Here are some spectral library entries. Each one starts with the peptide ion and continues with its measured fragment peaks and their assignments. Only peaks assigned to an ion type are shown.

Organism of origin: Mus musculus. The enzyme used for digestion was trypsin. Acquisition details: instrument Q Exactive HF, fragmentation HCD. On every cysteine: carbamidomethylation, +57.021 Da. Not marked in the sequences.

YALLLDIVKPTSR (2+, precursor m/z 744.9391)
(136.0747,76) "imm(Y)"
(175.1182,43) "y1"
(207.1113,42) "a2"
(235.1063,98) "b2"
(348.1913,100) "b3"
(460.2514,52) "y4"
(461.2695,28) "b4"
(588.3430,15) "y5"
(687.4138,50) "y6"
(800.4948,33) "y7"
(915.5236,86) "y8"
(1028.6134,74) "y9"
(1141.6863,29) "y10"
How sure: firm

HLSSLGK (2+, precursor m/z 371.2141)
(129.1019,100) "y1-H2O"
(130.0860,57) "y1-NH3"
(147.1122,43) "y1"
(186.1228,27) "y2-H2O"
(187.1065,11) "y2-NH3"
(204.1336,71) "y2"
(223.1542,89) "a2"
(251.1492,93) "b2"
(270.1443,19) "int. LSS-H2O"
(288.1566,5) "int. LSS"
(317.2176,19) "y3"
(338.1801,9) "b3"
(404.2490,9) "y4"
(407.2019,19) "b4-H2O"
(425.2131,25) "b4"
(491.2803,34) "y5"
(520.2853,6) "b5-H2O"
(604.3646,23) "y6"
How sure: good

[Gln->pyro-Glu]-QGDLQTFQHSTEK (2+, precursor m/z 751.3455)
(120.0808,49) "imm(F)"
(129.1022,100) "y1-H2O"
(130.0865,53) "y1-NH3"
(147.1124,61) "y1"
(201.1225,22) "int. DL-CO"
(212.1015,23) "int. QT-H2O"
(229.1174,11) "int. DL"
(230.1124,11) "int. QT"
(242.1491,24) "int. LQ"
(258.1437,26) "y2-H2O"
(276.1569,11) "y2"
(284.0858,24) "b3"
(369.1768,73) "a4"
(397.1702,40) "b4"
(464.2330,44) "y4"
(525.2308,27) "b5"
(544.7512,22) "y9-NH3++"
(583.2759,21) "y5-H2O"
(601.2909,54) "y5"
(608.2675,22) "b6-H2O"
(626.2733,32) "b6"
(712.3210,27) "y6-NH3"
(729.3466,20) "y6"
(858.3976,12) "y7-H2O"
(876.4136,43) "y7"
(977.4692,83) "y8"
(1088.4960,23) "y9-NH3"
How sure: firm